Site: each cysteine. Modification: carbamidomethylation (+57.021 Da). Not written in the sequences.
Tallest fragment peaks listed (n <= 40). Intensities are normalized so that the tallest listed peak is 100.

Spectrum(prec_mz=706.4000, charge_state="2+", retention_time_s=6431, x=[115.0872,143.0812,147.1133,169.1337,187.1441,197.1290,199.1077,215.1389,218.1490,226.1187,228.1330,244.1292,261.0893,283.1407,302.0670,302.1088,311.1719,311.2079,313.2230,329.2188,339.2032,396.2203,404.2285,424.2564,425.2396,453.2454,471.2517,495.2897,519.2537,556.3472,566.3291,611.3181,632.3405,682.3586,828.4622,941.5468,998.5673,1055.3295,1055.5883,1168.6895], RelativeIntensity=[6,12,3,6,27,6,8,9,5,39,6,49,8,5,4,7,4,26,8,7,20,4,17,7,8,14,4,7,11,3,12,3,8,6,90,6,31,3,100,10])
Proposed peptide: AATIGGLPVLDWAK (high, 99%)
Elemental formula: C66H106N16O18 | Monoisotopic mass: 1410.7871 Da | Precursor error: -1.2 ppm | Matched intensity: 82% | Bonds covered: 11 of 13 | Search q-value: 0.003 | Precursor neutral mass: 1410.785 Da | Peptide ends: one end was not made by the enzyme | Residues the ladder does not order: P8-V9
Assigned peaks:
a2: 115.0872
b2: 143.0812
y1: 147.1133
int PV-CO: 169.1337
int TI-CO: 187.1441
int PV: 197.1290
int TI: 215.1389
y2: 218.1490
b3-H2O: 226.1187
int IGG: 228.1330
b3: 244.1292
b4-H2O: 339.2032
b5-H2O: 396.2203
y3: 404.2285
int PVLD: 425.2396
b6-H2O: 453.2454
b6: 471.2517
y4: 519.2537
b7-H2O: 566.3291
int PVLDW: 611.3181
y5: 632.3405
int PVLDWA: 682.3586
y7: 828.4622
y8: 941.5468
y9: 998.5673
y10: 1055.5883

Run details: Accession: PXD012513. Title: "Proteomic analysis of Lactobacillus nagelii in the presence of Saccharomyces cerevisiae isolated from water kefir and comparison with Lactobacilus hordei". The sample: organism: Liquorilactobacillus hordei; strain: TMW 1.1822; material: whole culture cells; treatment: none (single culture); time: 10 hour; medium: water kefir medium. The digestion used trypsin. These are HCD spectra acquired on Q Exactive HF.